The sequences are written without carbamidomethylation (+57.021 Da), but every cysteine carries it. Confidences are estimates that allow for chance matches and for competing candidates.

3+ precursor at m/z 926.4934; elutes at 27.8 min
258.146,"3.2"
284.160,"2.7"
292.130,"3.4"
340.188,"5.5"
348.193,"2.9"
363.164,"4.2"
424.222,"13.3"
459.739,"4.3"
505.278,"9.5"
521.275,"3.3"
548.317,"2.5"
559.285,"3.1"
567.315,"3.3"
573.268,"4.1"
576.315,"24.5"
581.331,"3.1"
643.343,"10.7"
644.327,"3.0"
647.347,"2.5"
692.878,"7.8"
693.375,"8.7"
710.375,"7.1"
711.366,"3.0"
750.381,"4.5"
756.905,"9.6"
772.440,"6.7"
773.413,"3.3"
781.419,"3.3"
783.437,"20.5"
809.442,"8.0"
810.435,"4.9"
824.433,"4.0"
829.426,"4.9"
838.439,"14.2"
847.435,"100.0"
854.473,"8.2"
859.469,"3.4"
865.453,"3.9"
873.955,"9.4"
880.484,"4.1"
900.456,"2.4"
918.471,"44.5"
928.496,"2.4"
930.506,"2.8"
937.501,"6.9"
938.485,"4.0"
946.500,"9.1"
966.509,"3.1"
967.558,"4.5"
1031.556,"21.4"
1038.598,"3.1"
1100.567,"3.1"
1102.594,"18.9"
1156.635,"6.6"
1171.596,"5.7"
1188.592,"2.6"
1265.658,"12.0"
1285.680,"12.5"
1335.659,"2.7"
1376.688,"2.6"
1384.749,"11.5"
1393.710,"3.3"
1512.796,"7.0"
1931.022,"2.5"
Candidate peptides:
#1 KYNVAPVSSPIEVQYAIAPGTAM(ox)VQK: 99%
Molecular formula: C125H201N31O38S
Precursor mass error: +4.1 ppm
Intensity explained: 86%
Bonds covered: 15 of 25
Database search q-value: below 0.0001
Observed mass: 2776.458 Da
Order not fixed by the main ion series: K1-V4, P6-V7, P10-I11, G20-A22, M23-K26
Peak annotations: y4 (521.275), y7 (750.381), y8 (847.435), y8^2 (424.222), y9 (918.471), y9^2 (459.739), y10 (1031.556), y11 (1102.594), y12 (1265.658), y13 (1393.710), b4 (505.278), b5 (576.315), b7 (772.440), b8 (859.469), b9 (946.500), b11 (1156.635), b12 (1285.680), b12^2 (643.343), b13 (1384.749), b13^2 (692.878), b14 (1512.796), b14^2 (756.905), b15^2 (838.439), b16^2 (873.955), b17^2 (930.506), b18 (1931.022), y2-NH3 (258.146), y8-CH4SO (783.437), y8-H2O (829.426), y9-CH4SO (854.473), y9-H2O (900.456), y10-CH4SO (967.558), y11-CH4SO (1038.598), y13-NH3 (1376.688), b5-NH3 (559.285), b9-H2O (928.496), a5 (548.317), internal PVS (284.160), internal QY (292.130), internal PIE (340.188), internal YAI (348.193), internal QYA (363.164), internal PIEVQ (567.315), internal PGTAM(ox)V (573.268), internal PVSSPI (581.331), b13^2+i (693.375)

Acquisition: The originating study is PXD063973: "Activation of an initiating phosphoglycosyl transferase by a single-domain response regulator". Source organism: Myxococcus xanthus DK 1622. Sample conditions: strain: DK1622 background; material: cells. The digesting enzyme was trypsin. Data were collected with HCD fragmentation on Orbitrap Exploris 480.